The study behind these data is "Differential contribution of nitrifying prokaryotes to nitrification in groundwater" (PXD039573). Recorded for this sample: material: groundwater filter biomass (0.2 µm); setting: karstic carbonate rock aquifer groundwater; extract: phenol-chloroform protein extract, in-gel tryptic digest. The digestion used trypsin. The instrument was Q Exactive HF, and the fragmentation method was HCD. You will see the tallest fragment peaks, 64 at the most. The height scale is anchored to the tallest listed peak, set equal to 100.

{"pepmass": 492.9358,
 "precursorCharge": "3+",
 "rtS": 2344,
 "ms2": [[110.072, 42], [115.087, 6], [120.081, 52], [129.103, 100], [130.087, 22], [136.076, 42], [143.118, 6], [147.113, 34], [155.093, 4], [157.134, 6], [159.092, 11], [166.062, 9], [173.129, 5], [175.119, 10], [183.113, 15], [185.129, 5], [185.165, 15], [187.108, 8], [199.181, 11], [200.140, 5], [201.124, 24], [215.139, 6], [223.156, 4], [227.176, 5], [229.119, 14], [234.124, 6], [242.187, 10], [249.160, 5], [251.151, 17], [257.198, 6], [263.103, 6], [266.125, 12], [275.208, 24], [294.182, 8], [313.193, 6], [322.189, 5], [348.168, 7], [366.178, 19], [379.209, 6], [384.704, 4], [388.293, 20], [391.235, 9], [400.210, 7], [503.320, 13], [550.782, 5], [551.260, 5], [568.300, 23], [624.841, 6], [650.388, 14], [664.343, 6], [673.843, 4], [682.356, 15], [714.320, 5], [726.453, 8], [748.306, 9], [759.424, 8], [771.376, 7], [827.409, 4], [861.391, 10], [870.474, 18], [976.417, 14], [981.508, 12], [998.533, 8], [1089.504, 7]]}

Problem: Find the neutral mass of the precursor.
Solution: 1475.786 Da = 3 × (m/z − 1.00728).

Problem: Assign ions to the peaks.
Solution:
147.11  y1
275.21  y2
388.29  y3
503.32  y4
650.39  y5
870.47  y7
998.53  y8
568.30  y9++
624.84  y10++
682.36  y11++
229.12  b2
664.34  b6
827.41  b7
1089.50  b9
129.10  y1-H2O
130.09  y1-NH3
257.20  y2-H2O
981.51  y8-NH3
673.84  y11-NH3++
201.12  a2
223.16  int IH-CO
242.19  int LK
251.15  int IH
263.10  int FD
266.13  int HQ
366.18  int DIH
379.21  int IHQ
110.07  Imm-H
120.08  Imm-F
136.08  Imm-Y

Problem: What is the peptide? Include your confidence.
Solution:
#1 LDIHQGYFDLKK [confident]